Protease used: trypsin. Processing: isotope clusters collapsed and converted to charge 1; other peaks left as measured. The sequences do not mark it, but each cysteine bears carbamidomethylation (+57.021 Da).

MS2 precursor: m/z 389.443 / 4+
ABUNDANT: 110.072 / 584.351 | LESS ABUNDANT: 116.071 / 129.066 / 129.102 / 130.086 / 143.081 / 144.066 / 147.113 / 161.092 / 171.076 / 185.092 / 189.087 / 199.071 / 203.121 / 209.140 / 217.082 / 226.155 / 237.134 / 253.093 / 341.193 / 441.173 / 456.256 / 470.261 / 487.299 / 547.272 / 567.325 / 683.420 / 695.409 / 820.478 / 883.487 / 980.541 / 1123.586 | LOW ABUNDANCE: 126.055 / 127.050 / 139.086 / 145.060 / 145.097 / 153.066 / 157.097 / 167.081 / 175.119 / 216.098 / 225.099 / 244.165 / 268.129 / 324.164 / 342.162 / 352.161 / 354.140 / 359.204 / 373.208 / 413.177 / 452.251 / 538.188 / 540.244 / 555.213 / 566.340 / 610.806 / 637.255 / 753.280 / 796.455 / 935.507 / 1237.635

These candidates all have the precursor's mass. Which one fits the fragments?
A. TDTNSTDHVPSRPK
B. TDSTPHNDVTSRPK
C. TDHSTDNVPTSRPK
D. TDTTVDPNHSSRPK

Answer: A

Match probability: 0.99
Ion assignments: y5 584.351, imm(H) 110.072, a2 189.087, b2 217.082, y6 683.420, y1-H2O 129.102, internal-PSR 341.193, internal-DH 253.093, y5-NH3 567.325, y7 820.478, y1 147.113, y4 487.299, internal-STDH 441.173, y2-H2O 226.155, internal-HV-CO 209.140, internal-HV 237.134, b2-H2O 199.071, y1-NH3 130.086, y10 1123.586, internal-PS 185.092, internal-PS-CO 157.097, internal-TDH 354.140, internal-PS-H2O 167.081, internal-TN 216.098, y8 935.507, internal-DHV 352.161, y2 244.165, y11 1237.635, y11-NH3++ 610.806, y5-H2O 566.340, internal-DH-CO 225.099